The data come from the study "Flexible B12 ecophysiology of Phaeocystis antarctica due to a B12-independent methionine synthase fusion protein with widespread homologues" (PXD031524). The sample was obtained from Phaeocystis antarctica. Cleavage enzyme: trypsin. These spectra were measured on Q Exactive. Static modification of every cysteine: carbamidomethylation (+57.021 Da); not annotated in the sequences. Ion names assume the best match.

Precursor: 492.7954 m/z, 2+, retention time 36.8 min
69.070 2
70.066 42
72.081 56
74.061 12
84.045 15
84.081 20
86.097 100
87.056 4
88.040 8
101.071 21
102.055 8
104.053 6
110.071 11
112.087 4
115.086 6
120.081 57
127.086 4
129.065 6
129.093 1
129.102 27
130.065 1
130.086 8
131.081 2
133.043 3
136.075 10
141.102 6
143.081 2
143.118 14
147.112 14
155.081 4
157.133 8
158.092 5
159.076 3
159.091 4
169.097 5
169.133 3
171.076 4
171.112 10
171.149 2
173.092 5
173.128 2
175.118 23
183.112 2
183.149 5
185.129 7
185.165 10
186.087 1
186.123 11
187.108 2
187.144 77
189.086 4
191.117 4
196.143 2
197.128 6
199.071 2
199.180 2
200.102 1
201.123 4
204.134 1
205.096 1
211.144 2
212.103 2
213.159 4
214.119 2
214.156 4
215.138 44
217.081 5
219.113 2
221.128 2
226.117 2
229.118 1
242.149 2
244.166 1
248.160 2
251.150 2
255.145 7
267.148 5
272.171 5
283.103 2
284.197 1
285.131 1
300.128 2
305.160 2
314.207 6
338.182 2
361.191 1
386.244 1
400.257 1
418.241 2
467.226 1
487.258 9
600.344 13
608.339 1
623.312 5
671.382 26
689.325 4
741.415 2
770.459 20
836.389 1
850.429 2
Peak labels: imm P (70.066) | imm V (72.081) | a1 (74.061) | imm Q-17 (84.045) | imm L/I (86.097) | imm Q (101.071) | imm R-17 (112.087) | int VA-28 (143.118) | int AL-28 (157.133) | y1-17 (158.092) | int VA (171.112) | int LS-28 (173.128) | y1 (175.118) | int LS-18 (183.112) | int AL (185.129) | int LV-28 (185.165) | a2 (187.144) | b2-18 (197.128) | int LS (201.123) | int LV (213.159) | b2 (215.138) | int QP (226.117) | y2-17 (255.145) | y2 (272.171) | int LVA (284.197) | b3 (314.207) | y4 (487.258) | y5 (600.344) | y6 (671.382)
Top hit: TLVALSQPR (confidence 0.99)
Modifications: none
Calculated monoisotopic mass: 983.5764 Da
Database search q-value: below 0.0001
Protein's organism: Phaeocystis antarctica
Observed mass: 983.576 Da
Order not fixed by the main ion series: T1-L2, S6-Q7